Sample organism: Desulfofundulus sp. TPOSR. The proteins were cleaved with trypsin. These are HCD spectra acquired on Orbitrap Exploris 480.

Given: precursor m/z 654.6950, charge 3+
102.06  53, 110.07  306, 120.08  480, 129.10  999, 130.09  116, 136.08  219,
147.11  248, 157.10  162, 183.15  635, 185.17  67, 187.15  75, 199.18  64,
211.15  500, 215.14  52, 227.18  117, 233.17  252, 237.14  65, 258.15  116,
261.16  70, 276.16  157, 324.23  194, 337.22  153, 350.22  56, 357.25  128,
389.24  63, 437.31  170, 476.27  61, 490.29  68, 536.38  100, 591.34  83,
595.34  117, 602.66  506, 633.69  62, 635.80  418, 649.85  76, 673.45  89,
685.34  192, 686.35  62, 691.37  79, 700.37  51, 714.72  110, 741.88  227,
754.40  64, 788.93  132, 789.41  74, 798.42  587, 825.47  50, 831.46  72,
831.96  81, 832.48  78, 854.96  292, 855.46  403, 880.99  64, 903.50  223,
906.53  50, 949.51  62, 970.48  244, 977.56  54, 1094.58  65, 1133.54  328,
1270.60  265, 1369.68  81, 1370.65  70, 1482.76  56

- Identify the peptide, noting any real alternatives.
  GVPLILVHYDTYTTIEK
Conf.: 99%

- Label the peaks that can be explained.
  102.06 -> imm E | 110.07 -> imm H | 129.10 -> a2 | 130.09 -> y1-NH3 | 136.08 -> imm Y | 147.11 -> y1 | 157.10 -> b2 | 183.15 -> internal PL-CO | 187.15 -> internal TI-CO | 199.18 -> internal LI-CO | 211.15 -> internal PL | 215.14 -> internal TI | 227.18 -> internal LI | 237.14 -> y4-NH3++ | 258.15 -> y2-H2O | 276.16 -> y2 | 324.23 -> internal PLI | 350.22 -> internal LVH | 389.24 -> y3 | 437.31 -> internal PLIL | 490.29 -> y4 | 536.38 -> internal PLILV | 591.34 -> y5 | 602.66 -> y15+++ | 635.80 -> y10++ | 673.45 -> internal PLILVH | 685.34 -> y11++ | 741.88 -> y12++ | 754.40 -> y6 | 789.41 -> y13-H2O++ | 798.42 -> y13++ | 854.96 -> y14++ | 855.46 -> y14++ 13C | 903.50 -> y15++ | 970.48 -> y8 | 1133.54 -> y9 | 1270.60 -> y10 | 1369.68 -> y11 | 1482.76 -> y12